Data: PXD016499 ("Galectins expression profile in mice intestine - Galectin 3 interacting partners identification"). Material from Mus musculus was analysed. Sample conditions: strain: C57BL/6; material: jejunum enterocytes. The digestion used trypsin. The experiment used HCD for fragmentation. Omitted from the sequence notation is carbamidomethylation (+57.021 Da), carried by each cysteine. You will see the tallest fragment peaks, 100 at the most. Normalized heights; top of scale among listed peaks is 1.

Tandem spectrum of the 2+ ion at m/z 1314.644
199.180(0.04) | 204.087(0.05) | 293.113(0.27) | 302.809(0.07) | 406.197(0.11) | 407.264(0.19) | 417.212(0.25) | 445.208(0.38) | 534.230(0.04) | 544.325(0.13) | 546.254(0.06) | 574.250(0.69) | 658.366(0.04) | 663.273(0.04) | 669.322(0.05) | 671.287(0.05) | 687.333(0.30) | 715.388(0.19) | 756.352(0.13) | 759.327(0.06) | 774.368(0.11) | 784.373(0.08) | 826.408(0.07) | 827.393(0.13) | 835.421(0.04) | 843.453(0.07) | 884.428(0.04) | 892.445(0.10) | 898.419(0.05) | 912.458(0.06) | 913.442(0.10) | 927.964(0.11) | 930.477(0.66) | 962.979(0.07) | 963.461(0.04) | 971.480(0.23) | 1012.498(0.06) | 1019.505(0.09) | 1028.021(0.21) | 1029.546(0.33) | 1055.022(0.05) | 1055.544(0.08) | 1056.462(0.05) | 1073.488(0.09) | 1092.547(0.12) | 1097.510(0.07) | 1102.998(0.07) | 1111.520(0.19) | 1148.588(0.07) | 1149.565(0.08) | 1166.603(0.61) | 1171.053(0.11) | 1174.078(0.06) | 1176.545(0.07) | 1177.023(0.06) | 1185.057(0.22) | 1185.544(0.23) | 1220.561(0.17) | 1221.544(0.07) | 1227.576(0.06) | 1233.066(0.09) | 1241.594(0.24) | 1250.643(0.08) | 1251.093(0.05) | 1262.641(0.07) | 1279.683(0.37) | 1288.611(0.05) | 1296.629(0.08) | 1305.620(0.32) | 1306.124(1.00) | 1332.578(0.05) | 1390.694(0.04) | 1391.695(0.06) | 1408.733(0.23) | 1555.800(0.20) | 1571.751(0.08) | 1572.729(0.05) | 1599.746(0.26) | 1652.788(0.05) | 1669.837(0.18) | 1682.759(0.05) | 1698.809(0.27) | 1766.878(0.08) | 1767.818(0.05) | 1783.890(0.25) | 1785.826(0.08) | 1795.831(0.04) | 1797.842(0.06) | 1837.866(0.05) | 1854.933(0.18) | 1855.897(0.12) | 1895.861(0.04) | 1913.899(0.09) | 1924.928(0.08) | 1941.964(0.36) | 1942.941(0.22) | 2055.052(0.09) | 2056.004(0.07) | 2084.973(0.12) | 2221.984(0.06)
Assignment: [-17.0265]-QGLYELSANNFELHVSQGNHFIK, 0.99
Chemical formula: C119H174N32O36
Matched intensity: 80%
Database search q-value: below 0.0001
Measured neutral mass: 2627.273 Da
Peak annotations:
int(YE)	293.113
int(LYE)	406.197
y3	407.264
a4	417.212
b4	445.208
y4	544.325
a5	546.254
b5	574.250
y5	658.366
b6-H2O	669.322
b6	687.333
y6	715.388
b7-H2O	756.352
b7	774.368
b8-H2O	827.393
y14++	835.421
y7	843.453
b16-H2O++	884.428
y15++	892.445
y8-H2O	912.458
y8-NH3	913.442
y16++	927.964
y8	930.477
y17-NH3++	962.979
y17++	971.480
y18-NH3++	1019.505
y18++	1028.021
y9	1029.546
b10-NH3	1056.462
b10	1073.488
y19++	1092.547
b20-NH3++	1102.998
b20++	1111.520
y10-H2O	1148.588
y10-NH3	1149.565
y10	1166.603
y20++	1174.078
b21-NH3++	1176.545
b21++	1185.057
b11	1220.561
b22-NH3++	1233.066
b22++	1241.594
y11	1279.683
precursor-NH3++	1306.124
b12-NH3	1332.578
y12-NH3	1391.695
y12	1408.733
y13	1555.800
a14	1571.751
b14	1599.746
y14	1669.837
b15	1698.809
y15-NH3	1766.878
b16-H2O	1767.818
y15	1783.890
b16	1785.826
y16	1854.933
b17	1913.899
y17-NH3	1924.928
y17	1941.964
y18	2055.052
b19	2084.973